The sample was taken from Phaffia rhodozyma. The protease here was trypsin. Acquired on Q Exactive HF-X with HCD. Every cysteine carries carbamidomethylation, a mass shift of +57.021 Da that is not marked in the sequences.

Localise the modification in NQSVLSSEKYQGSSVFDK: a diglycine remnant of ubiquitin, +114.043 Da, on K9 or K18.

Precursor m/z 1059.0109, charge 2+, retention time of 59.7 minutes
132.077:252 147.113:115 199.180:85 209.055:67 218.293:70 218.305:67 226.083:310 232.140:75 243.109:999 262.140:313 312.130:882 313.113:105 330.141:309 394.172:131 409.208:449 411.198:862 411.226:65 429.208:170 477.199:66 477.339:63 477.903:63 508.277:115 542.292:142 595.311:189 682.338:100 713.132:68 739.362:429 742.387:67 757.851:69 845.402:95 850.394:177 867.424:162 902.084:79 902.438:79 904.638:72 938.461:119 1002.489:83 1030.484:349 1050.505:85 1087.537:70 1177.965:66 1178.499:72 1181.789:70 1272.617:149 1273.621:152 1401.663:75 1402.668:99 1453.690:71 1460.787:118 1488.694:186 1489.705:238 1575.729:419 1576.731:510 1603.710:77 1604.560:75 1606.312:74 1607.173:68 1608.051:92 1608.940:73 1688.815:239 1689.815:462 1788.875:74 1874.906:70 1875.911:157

The modification resides on K9; written in full, NQSVLSSEK[+114.0429]YQGSSVFDK. Checked against y2 at 262.140, y3 at 409.208 and y9 at 1030.484: K9 fits, no fit for K18.

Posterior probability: 99%
Ions assigned:
- b2, 243.109
- b3-H2O, 312.130
- b4-H2O, 411.198
- y13+i, 1576.731
- y14+i, 1689.815
- y3, 409.208
- y7, 739.362
- y13, 1575.729
- y9, 1030.484
- y2, 262.140
- b2-NH3, 226.083
- b3, 330.141
- y14, 1688.815
- y12+i, 1489.705
- y5, 595.311
- y12, 1488.694
- y8-NH3, 850.394
- b4, 429.208
- y8, 867.424
- y10+i, 1273.621
- y10, 1272.617
- b5, 542.292
- y4, 508.277
- y1, 147.113
- b3-NH3, 313.113
- y6, 682.338
- y11+i, 1402.668
- b8, 845.402
- p-NH3(2+), 1050.505
- y11, 1401.663
- b9, 1087.537
- y16, 1874.906